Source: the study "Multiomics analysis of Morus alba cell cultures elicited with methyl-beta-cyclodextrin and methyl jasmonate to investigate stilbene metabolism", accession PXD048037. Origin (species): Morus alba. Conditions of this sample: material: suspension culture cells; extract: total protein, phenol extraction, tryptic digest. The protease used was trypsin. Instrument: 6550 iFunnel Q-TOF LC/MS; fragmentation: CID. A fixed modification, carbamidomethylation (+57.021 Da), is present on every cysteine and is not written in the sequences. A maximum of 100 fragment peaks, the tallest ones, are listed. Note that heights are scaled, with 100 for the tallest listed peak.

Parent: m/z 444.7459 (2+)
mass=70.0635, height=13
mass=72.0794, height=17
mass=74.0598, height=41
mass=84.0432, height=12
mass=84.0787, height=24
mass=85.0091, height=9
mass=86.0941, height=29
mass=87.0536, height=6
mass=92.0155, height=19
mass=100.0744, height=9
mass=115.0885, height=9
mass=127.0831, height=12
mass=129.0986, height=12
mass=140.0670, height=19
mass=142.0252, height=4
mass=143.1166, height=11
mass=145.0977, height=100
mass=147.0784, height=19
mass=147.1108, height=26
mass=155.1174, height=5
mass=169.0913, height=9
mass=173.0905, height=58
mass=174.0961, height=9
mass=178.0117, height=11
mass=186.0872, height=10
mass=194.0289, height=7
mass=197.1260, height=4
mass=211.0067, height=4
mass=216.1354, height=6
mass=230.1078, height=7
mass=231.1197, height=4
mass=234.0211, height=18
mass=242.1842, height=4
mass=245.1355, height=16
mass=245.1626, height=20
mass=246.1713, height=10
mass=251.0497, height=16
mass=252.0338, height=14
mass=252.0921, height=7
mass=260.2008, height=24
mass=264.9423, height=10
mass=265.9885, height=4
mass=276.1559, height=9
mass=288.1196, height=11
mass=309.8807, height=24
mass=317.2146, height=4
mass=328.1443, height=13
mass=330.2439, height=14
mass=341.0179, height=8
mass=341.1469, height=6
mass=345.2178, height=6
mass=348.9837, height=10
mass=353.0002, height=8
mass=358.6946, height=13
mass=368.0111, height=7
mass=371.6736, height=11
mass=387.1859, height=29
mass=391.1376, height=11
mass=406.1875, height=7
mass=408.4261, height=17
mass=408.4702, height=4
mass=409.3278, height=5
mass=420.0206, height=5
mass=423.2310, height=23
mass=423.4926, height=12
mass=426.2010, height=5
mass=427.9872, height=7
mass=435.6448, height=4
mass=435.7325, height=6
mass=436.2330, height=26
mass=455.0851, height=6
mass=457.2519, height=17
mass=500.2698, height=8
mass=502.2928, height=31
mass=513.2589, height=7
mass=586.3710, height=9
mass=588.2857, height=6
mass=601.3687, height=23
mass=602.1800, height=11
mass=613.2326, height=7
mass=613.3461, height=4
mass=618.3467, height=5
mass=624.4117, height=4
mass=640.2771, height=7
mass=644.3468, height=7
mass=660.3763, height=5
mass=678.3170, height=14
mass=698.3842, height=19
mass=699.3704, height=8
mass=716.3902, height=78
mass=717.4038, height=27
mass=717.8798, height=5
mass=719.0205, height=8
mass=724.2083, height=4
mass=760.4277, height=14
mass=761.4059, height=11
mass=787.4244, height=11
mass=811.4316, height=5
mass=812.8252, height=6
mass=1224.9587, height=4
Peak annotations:
147.1108,y1
260.2008,y2
317.2146,y3
502.2928,y5
601.3687,y6
716.3902,y7
358.6946,y7++
787.4244,y8
173.0905,b2
288.1196,b3
387.1859,b4
242.1842,y2-H2O
698.3842,y7-H2O
699.3704,y7-NH3
426.2010,b5-H2O
74.0598,a1
145.0977,a2
435.7325,p-H2O++
436.2330,p-NH3++
186.0872,int GQ
72.0794,immonium V
84.0432,immonium Q-NH3
84.0787,immonium K-NH3
86.0941,immonium L/I
174.0961,b2 13C
Possible identities:
* TADVGQGIK: confident
Modified residues: none
Formula: C37H65N11O14
Precursor error: +6.7 ppm
Bond coverage: 7 of 8
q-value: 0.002
Protein match: argininosuccinate synthase (L484_002180, W9S1K2)
Specificity: one end was not made by the enzyme